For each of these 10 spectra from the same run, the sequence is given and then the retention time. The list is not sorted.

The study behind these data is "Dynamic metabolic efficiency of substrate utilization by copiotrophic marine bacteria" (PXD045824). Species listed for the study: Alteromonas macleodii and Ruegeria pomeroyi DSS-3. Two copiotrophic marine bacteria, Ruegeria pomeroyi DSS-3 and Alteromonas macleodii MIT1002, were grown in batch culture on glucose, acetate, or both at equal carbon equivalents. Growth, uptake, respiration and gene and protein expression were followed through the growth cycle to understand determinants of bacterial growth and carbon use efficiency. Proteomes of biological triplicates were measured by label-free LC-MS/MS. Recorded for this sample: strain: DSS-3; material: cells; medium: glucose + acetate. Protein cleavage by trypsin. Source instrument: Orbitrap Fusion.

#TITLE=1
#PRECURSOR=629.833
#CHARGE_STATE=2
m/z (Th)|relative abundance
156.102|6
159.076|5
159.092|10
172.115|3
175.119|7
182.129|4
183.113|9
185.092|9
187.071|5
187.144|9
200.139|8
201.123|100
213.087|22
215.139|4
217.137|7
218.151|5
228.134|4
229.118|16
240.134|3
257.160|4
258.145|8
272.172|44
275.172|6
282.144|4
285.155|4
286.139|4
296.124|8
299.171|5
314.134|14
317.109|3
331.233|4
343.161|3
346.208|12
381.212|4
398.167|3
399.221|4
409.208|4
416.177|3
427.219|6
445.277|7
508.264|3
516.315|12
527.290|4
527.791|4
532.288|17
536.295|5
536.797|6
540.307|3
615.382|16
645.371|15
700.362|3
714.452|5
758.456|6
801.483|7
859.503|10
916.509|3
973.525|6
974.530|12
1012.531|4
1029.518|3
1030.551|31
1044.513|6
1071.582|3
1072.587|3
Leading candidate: DIGGDSVVANLAK
Match probability: 0.99
Competing matches: none close
Assigned peaks:
y2-H2O 200.139
a2 201.123
y2 218.151
internal-IGG 228.134
b2 229.118
a3 258.145
internal-VAN 285.155
b3 286.139
internal-ANL 299.171
internal-GGDS 317.109
y3 331.233
b4 343.161
y4 445.277
y5 516.315
y6 615.382
y7 714.452
y8 801.483
y9 916.509
y10 973.525
y11 1030.551
Likely co-fragmented peptide: ADPDTIIWAQK (2+), giving b2 187.071, y2 275.172, y3 346.208, y4 532.288, y5 645.371, y6 758.456, y7 859.503, y8 974.530, y9 1071.582
RT: 81.7 min

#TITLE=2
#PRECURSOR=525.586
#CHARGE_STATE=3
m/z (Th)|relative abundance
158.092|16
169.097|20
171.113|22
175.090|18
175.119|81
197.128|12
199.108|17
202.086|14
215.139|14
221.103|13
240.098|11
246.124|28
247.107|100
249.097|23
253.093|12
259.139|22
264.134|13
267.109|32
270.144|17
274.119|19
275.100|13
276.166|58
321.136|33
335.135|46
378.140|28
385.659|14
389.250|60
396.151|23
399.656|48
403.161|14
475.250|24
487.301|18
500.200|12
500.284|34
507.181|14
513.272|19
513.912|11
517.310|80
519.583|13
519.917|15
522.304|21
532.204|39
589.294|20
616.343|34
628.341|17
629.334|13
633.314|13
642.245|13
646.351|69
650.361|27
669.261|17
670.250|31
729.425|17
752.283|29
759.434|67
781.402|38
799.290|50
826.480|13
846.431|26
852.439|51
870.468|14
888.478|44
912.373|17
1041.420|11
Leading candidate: QYEEHELEQITR
Match probability: 0.99
Competing matches: none close
Assigned peaks:
y1-NH3 158.092
y1 175.119
internal-IT-H2O 197.128
internal-IT 215.139
internal-EH-H2O 249.097
y2-NH3 259.139
a2 264.134
internal-EH 267.109
b2-H2O 274.119
b2-NH3 275.100
y2 276.166
b5-H2O²⁺ 335.135
internal-EEH-H2O 378.140
y3 389.250
internal-EEH 396.151
b6-H2O²⁺ 399.656
b3-H2O 403.161
y4-NH3 500.284
y8²⁺ 513.272
y4 517.310
precursor-H2O³⁺ 519.583
precursor-H2O³⁺ 13C 519.917
b4-H2O 532.204
y5-H2O 628.341
y10-H2O²⁺ 633.314
y5 646.351
b5-H2O 669.261
b5-NH3 670.250
y6 759.434
b6-NH3 799.290
y7-H2O 870.468
y7 888.478
b7-NH3 912.373
b8-NH3 1041.420
RT: 64.0 min

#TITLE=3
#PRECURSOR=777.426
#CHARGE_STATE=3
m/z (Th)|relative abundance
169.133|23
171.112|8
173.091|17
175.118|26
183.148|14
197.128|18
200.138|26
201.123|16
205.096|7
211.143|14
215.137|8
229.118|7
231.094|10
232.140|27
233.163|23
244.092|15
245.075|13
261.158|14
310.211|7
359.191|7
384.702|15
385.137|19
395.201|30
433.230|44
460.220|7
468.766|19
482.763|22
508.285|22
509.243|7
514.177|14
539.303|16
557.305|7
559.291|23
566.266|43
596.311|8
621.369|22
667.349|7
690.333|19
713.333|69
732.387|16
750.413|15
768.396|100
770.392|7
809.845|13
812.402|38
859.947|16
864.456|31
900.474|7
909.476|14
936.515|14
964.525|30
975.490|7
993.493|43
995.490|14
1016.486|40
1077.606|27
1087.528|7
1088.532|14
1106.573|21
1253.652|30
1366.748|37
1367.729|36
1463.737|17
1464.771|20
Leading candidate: TAIRDPNPVIFLENEILYGR
Match probability: 0.90
Competing matches: none close
Assigned peaks:
internal-PV-CO 169.133
b2 173.091
y1 175.118
internal-PV 197.128
y2 232.140
internal-IF-CO 233.163
internal-EN 244.092
internal-IF 261.158
internal-PVI 310.211
b7²⁺ 384.702
y3 395.201
b8²⁺ 433.230
b9²⁺ 482.763
y4 508.285
b10²⁺ 539.303
b5 557.305
y5 621.369
y6 750.413
b7 768.396
y7 864.456
b9 964.525
y8-H2O 975.490
y8 993.493
b10 1077.606
y9 1106.573
y10 1253.652
y11 1366.748
RT: 144.4 min

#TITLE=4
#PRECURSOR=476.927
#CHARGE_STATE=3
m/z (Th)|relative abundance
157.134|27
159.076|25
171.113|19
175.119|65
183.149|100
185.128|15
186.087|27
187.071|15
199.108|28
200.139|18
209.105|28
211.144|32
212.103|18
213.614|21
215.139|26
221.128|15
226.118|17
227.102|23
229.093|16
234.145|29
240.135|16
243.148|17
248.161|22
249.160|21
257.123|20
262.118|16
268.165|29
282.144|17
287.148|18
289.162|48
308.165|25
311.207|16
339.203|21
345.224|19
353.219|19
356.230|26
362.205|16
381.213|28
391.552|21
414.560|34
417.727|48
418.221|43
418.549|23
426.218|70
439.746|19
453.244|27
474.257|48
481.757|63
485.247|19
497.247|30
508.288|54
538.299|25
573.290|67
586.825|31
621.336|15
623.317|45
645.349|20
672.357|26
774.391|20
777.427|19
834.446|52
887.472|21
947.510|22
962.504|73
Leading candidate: AANPLGAGGGGKPFSK
Match probability: 0.99
Competing matches: none close
Assigned peaks:
internal-GAG 186.087
internal-GGGG 229.093
y2 234.145
b3 257.123
internal-PLG 268.165
internal-PLGA 339.203
y3 381.213
y13³⁺ 391.552
y9²⁺ 417.727
y10²⁺ 453.244
y11²⁺ 481.757
y12²⁺ 538.299
y13²⁺ 586.825
y8 777.427
y9 834.446
y10-H2O 887.472
y11 962.504
RT: 53.5 min

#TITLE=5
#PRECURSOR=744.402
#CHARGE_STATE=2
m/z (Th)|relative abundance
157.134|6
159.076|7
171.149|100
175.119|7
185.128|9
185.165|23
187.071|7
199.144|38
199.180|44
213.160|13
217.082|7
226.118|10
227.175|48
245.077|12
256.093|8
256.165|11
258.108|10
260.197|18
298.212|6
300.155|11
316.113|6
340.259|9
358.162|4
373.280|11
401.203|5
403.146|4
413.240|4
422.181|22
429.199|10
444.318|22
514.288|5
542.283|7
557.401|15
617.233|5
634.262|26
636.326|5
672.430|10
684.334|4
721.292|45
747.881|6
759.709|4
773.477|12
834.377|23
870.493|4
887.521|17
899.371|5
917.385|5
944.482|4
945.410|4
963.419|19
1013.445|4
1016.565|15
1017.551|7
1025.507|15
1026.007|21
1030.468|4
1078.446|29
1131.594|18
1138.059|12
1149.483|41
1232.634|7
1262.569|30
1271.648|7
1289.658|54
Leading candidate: VVGTDENTDIALLK
Match probability: 0.99
Competing matches: none close
Assigned peaks:
a2 171.149
b2 199.144
b3 256.165
y2 260.197
internal-IAL 298.212
internal-DIA 300.155
y3 373.280
internal-TDIA 401.203
internal-GTDE 403.146
internal-DIAL 413.240
y4 444.318
y5 557.401
y12-H2O²⁺ 636.326
y6 672.430
y7 773.477
y8-NH3 870.493
y8 887.521
y9 1016.565
y10 1131.594
y11 1232.634
y12-H2O 1271.648
y12 1289.658
Likely co-fragmented peptide: LIIADEISPDSC[+57.0215]R (2+), giving y1 175.119, b2 227.175, b3 340.259, y3 422.181, y5 634.262, y6 721.292, y7 834.377, y8 963.419, y9 1078.446, y10 1149.483, y11 1262.569
RT: 82.9 min

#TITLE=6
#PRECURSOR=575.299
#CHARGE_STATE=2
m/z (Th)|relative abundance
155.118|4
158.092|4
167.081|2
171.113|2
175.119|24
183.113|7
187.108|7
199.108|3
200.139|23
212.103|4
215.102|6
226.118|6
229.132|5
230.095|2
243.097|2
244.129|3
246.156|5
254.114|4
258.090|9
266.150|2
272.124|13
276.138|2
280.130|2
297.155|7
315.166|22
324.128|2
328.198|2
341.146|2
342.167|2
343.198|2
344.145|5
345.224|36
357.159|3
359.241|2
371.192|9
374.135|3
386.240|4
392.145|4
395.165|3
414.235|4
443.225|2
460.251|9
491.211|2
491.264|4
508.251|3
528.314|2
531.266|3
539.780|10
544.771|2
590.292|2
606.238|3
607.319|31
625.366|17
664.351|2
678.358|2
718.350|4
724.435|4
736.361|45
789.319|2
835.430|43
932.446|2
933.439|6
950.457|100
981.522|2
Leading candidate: AKDVEFDVAR
Match probability: 0.99
Competing matches: none close
Assigned peaks:
y1-NH3 158.092
internal-VA 171.113
y1 175.119
b2-NH3 183.113
internal-DV-CO 187.108
b2 200.139
internal-DV 215.102
y2-NH3 229.132
internal-KD 244.129
y2 246.156
b3-H2O 297.155
b3 315.166
y3-NH3 328.198
internal-KDV 343.198
internal-DVE 344.145
y3 345.224
internal-EFD-H2O 374.135
a4 386.240
internal-EFD 392.145
b4 414.235
y4-NH3 443.225
y4 460.251
internal-DVEF 491.211
y9-NH3²⁺ 531.266
y9²⁺ 539.780
y5-NH3 590.292
y5 607.319
y6-H2O 718.350
y6 736.361
y7 835.430
y8-H2O 932.446
y8-NH3 933.439
y8 950.457
RT: 51.1 min

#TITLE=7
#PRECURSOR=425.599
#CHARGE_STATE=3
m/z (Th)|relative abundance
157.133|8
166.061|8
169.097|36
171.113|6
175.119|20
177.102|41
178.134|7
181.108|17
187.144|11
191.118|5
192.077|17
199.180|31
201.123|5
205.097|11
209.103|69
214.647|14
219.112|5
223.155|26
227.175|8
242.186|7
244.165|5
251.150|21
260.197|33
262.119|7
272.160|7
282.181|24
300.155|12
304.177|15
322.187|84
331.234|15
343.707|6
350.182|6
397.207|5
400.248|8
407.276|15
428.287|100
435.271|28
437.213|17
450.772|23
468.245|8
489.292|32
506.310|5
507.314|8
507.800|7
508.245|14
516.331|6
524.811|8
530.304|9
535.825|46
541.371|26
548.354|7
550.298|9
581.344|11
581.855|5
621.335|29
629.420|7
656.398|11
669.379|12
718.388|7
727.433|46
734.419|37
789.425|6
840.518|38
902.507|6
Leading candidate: ILAHIADIPALK
Match probability: 0.99
Competing matches: none close
Assigned peaks:
a2 199.180
y4²⁺ 214.647
b2 227.175
y2-H2O 242.186
y2 260.197
internal-IPA 282.181
internal-IAD 300.155
internal-LAH 322.187
y3 331.234
internal-ADIP 397.207
a4 407.276
y4 428.287
b4 435.271
internal-HIAD 437.213
y9²⁺ 489.292
y10²⁺ 524.811
y5 541.371
b5 548.354
y6 656.398
y7 727.433
b7 734.419
y8 840.518
RT: 88.0 min

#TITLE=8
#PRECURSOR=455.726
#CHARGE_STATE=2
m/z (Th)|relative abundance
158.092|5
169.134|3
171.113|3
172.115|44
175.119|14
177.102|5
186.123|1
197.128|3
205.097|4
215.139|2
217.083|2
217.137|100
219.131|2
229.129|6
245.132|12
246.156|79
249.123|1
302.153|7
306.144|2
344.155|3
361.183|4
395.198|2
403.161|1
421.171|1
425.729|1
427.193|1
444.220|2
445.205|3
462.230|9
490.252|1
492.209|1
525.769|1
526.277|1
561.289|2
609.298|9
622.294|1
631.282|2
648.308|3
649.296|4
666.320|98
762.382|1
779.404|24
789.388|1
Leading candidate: MLGFTDAR
Match probability: 0.99
Competing matches: none close
Assigned peaks:
y1-NH3 158.092
internal-LG 171.113
y1 175.119
internal-GF-CO 177.102
internal-GF 205.097
internal-TD 217.083
a2 217.137
y2-NH3 229.129
b2 245.132
y2 246.156
internal-FT 249.123
b3 302.153
internal-GFT 306.144
y3-NH3 344.155
y3 361.183
internal-GFTD 421.171
y4-H2O 444.220
y4-NH3 445.205
y4 462.230
y5 609.298
y6-H2O 648.308
y6-NH3 649.296
y6 666.320
y7-NH3 762.382
y7 779.404
RT: 70.3 min

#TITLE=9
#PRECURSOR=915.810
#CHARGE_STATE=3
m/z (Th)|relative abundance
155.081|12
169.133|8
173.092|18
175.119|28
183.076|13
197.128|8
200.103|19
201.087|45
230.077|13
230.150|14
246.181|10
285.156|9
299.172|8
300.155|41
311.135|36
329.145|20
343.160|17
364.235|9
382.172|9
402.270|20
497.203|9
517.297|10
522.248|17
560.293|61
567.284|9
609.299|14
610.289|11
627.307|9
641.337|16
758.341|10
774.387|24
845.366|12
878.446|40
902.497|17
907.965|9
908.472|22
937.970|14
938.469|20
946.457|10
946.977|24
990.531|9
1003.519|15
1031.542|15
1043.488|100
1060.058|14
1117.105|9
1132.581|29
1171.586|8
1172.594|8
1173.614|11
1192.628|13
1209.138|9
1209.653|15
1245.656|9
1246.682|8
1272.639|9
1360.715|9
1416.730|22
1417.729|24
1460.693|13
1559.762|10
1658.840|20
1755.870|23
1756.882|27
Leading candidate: EAQANLLIHPVVGMTKPGDVDHFTR
Match probability: 0.99
Competing matches: none close
Assigned peaks:
internal-PG 155.081
internal-PV-CO 169.133
a2 173.092
y1 175.119
b2-H2O 183.076
internal-PV 197.128
internal-AQ 200.103
b2 201.087
internal-TK 230.150
internal-ANL 299.172
b3-H2O 311.135
b3 329.145
internal-LIH 364.235
b4-H2O 382.172
b5-NH3 497.203
y9²⁺ 522.248
y4 560.293
b6-H2O 609.299
b6 627.307
y6 774.387
y16²⁺ 878.446
y17-H2O²⁺ 937.970
y17-NH3²⁺ 938.469
y17²⁺ 946.977
b9 990.531
y18²⁺ 1003.519
y9 1043.488
y19²⁺ 1060.058
y10 1171.586
y10 13C 1172.594
y21²⁺ 1173.614
y22²⁺ 1209.138
y11 1272.639
y13 1460.693
y14 1559.762
y15 1658.840
y16 1755.870
y16 13C 1756.882
Likely co-fragmented peptide: AEVIGNLTEGQTVDGVVK (2+), giving y2 246.181, b3 300.155, y4 402.270, y5 517.297, y9 902.497, y10 1031.542, y11 1132.581, y14 1416.730
RT: 89.9 min

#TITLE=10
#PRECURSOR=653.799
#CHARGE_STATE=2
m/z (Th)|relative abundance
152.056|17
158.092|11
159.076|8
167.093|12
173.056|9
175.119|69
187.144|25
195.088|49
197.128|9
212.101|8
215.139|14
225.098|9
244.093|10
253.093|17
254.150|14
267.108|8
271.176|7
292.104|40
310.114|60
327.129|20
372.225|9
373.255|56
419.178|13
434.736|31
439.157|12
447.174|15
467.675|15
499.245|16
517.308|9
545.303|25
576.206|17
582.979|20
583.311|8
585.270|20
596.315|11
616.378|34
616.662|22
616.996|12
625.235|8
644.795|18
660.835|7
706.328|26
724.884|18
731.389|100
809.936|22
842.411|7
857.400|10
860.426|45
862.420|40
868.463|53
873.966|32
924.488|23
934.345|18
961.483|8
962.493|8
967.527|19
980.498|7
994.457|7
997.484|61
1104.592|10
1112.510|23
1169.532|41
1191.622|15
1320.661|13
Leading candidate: HGDHEWGDVVR
Match probability: 0.99
Competing matches: none close
Assigned peaks:
y1-NH3 158.092
a2 167.093
internal-GD 173.056
y1 175.119
b2 195.088
internal-DH-CO 225.098
internal-DH 253.093
internal-HE 267.108
b3-H2O 292.104
b3 310.114
y3 373.255
a4 419.178
internal-GDHE 439.157
b4 447.174
b8²⁺ 467.675
y8²⁺ 499.245
y5 545.303
y10²⁺ 585.270
precursor-H2O²⁺ 644.795
y6 731.389
y7-H2O 842.411
y7 860.426
b8 934.345
y8 997.484
y9 1112.510
y10 1169.532
Likely co-fragmented peptide: ITGAGLKESHVHDVQITR (3+), giving b2 215.139, y4 517.308, y5 616.378, y7 868.463, y8 967.527, y9 1104.592, y10 1191.622, y11 1320.661
RT: 51.0 min